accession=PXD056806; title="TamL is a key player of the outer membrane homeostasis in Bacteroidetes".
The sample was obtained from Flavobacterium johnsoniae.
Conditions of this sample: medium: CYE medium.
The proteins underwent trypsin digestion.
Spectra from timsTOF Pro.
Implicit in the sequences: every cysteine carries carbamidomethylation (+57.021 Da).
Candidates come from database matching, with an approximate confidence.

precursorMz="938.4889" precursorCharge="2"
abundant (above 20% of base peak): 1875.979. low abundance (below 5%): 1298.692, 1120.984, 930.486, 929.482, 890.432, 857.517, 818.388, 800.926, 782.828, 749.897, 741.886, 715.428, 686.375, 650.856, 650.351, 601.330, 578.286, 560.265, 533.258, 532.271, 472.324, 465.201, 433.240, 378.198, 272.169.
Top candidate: IYTEAPSQEAADKLALR
Match confidence: 90%
Molecular formula: C82H134N22O28
Theoretical neutral mass: 1874.9738 Da
Matched intensity: 83%
Backbone bonds with an ion: 6 of 16
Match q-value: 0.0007
Assignments:
1875.979 → parent
378.198 → b3
749.897 → y14++
578.286 → b5
472.324 → y4
560.265 → b5-H2O
890.432 → b8
857.517 → y8
929.482 → parent-H2O++
1298.692 → y12
601.330 → y11++